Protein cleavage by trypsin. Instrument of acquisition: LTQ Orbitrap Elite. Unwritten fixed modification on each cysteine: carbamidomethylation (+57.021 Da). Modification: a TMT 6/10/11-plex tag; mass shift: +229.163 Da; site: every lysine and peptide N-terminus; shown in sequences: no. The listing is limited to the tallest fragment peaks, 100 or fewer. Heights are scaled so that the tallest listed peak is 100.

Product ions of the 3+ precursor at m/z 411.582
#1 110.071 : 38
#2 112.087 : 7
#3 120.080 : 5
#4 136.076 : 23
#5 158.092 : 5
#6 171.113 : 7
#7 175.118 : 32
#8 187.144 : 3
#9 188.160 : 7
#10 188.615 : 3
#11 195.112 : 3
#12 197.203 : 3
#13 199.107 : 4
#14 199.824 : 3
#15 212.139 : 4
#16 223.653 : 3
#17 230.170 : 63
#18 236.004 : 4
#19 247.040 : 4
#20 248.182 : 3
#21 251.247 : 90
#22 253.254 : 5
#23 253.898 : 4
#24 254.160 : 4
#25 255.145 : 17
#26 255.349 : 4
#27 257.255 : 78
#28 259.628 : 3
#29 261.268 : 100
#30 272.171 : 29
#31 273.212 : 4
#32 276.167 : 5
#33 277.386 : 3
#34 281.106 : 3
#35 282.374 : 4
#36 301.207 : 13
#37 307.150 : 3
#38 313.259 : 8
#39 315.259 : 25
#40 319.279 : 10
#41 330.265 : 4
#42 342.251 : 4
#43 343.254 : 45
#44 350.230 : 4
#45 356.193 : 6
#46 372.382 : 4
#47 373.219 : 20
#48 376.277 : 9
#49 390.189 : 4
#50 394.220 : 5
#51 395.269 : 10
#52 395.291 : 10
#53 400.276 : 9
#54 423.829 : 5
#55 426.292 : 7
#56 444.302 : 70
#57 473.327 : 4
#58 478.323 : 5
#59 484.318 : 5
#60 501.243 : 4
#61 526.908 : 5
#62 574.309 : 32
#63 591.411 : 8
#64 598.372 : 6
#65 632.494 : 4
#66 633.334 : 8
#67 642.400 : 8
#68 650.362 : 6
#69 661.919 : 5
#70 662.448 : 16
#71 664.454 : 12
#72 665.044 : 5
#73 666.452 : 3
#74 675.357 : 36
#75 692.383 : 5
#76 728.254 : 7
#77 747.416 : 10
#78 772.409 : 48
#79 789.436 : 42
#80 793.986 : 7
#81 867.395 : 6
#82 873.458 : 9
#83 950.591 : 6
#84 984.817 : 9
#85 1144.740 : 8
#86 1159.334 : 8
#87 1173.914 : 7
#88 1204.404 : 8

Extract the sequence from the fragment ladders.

Converting the precursor at m/z 411.582 (3+) to neutral mass gives 1231.724 Da.

The y ladder begins at 19.018 (water plus a proton) and is read from the C-terminus:
y1 175.118: +156.100 = R
y2 272.171: +97.053 = P
y? 692.383: +420.212 = residues left unassigned
y? 789.436: +97.053 = P
Beyond the last y ion, up to the whole peptide (MH+): 443.30 = a gap consistent with L/I + T, after taking off the terminal +229.16

b series, read from the N-terminus, starting from a proton (1.007):
b1 343.254: +342.247 = L/I with the terminal +229.16
b2 444.302: +101.048 = T
b4 642.400: +198.098 = a gap consistent with P + T

Across the two ladders, b 642.400 to the complement of y 692.383: 101.04 = T
Across the two ladders, b 642.400 to the complement of y 272.171: 319.17 = a gap consistent with R + Y

Result: LTPT[319.17 Da]PR, incomplete where a mass is shown. L = Leu or Ile.

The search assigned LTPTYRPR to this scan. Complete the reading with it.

The gap of 319.17 is YR, calculated 319.164.
The peptide's calculated mass is 1231.724 Da.

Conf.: very high, 99%
Ion assignments: {"y1": 175.12, "y2": 272.17, "y5": 692.38, "y6": 789.44, "b1": 343.25, "b2": 444.30, "b4": 642.40, "y1-17": 158.09, "y2-18": 254.16, "y2-17": 255.15, "y4-17": 574.31, "y5-17": 675.36, "y6-17": 772.41, "y7-17": 873.46, "b2-18": 426.29, "a1": 315.26, "imm(R-17)": 112.09, "imm(Y)": 136.08, "whole tag": 230.17}